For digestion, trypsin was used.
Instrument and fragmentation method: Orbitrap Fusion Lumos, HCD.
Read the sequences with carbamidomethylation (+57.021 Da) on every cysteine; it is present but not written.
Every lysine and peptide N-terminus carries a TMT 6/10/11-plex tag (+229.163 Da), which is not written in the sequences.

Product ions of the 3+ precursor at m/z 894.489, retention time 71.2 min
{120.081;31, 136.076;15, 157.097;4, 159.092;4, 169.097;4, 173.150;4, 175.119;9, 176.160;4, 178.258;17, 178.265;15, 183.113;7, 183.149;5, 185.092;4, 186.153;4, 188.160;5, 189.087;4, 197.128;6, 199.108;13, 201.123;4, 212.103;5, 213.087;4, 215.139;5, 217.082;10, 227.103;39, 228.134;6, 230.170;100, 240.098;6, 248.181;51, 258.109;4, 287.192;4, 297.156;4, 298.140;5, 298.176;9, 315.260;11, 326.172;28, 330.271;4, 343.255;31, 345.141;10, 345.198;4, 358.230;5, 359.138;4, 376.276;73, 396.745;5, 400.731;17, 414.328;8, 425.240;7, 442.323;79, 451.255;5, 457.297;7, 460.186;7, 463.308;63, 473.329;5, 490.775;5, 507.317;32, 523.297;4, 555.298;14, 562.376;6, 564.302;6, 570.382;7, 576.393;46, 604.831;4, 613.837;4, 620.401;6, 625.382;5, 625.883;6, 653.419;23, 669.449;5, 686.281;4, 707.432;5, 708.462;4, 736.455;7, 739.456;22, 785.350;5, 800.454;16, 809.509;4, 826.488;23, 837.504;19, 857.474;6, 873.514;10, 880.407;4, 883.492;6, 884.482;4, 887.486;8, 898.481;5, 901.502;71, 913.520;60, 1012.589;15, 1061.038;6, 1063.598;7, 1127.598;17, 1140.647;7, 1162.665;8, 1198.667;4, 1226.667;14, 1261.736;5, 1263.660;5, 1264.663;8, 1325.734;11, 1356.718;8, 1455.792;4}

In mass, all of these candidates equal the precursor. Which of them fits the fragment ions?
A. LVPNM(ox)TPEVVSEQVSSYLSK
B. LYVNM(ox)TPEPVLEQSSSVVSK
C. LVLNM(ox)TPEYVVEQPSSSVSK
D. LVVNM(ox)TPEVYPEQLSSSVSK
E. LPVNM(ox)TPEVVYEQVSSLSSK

A, which is LVPNM(ox)TPEVVSEQVSSYLSK. The b and y ions that match come to 18 for A, 4 for B, 7 for C, 6 for D and 12 for E.

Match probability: 0.99
Annotated peaks: y1+ at 376.276 | y2+ at 463.308 | y3+ at 576.393 | y4+ at 739.456 | y5+ at 826.488 | y6+ at 913.520 | y7+ at 1012.589 | y8+ at 1140.647 | y10+ at 1356.718 | y11+ at 1455.792 | b1+ at 343.255 | b2+ at 442.323 | b4+ at 653.419 | b5+ at 800.454 | b6+ at 901.502 | b8+ at 1127.598 | b9+ at 1226.667 | b10+ at 1325.734 | b5-CH4SO+ at 736.455 | b6-CH4SO+ at 837.504 | b6-H2O+ at 883.492 | b6-NH3+ at 884.482 | b8-CH4SO+ at 1063.598 | b9-CH4SO+ at 1162.665 | b10-CH4SO+ at 1261.736 | a1+ at 315.260 | a2+ at 414.328 | a9+ at 1198.667 | internal-LS-H2O at 183.113 | internal-SE-CO at 189.087 | internal-VP at 197.128 | internal-TP at 199.108 | internal-LS at 201.123 | internal-PN at 212.103 | internal-SE at 217.082 | internal-PE at 227.103 | internal-QV at 228.134 | internal-EQ-H2O at 240.098 | internal-EQ at 258.109 | internal-PEV at 326.172 | internal-SEQ at 345.141 | internal-PNM(ox) at 359.138 | internal-PEVV at 425.240 | internal-PNM(ox)T at 460.186 | internal-PNM(ox)TPE at 686.281 | Y immonium at 136.076 | intact tag at 230.170